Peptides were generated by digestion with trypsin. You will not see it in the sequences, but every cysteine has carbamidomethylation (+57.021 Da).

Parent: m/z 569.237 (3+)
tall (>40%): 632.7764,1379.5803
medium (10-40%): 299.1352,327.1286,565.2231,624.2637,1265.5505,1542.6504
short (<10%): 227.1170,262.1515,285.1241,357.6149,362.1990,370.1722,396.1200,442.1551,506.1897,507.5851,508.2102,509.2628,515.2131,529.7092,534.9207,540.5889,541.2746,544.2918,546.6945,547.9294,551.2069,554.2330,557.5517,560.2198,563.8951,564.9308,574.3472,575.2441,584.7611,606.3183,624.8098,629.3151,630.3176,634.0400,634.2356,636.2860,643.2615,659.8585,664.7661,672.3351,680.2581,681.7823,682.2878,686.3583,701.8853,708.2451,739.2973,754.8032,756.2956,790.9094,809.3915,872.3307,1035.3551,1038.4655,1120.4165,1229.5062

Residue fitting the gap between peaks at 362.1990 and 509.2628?
Peak-to-peak difference 147.0638; matches phenylalanine (F), residue mass 147.0684.

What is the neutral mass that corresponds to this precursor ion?
Computed: 1704.689 Da. Method: (m/z − 1.00728) × 3.

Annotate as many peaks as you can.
[(362.20, "y3 +TNK"), (509.26, "y4 +F"), (672.34, "y5 +Y"), (809.39, "y6 +H"), (1038.47, "y8 +ND"), (632.78, "y10^2+ +PE"), (1379.58, "y11 +D"), (1542.65, "y12 +Y"), (327.13, "b2 +YY"), (442.16, "b3 +D"), (575.24, "y9-18^2+"), (624.26, "y10-17^2+"), (681.78, "y11-17^2+"), (299.14, "a2"), (682.29, "y11-17^2+ isotope")]

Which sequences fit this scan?
YYDPENDHYFTNK, confident, 99%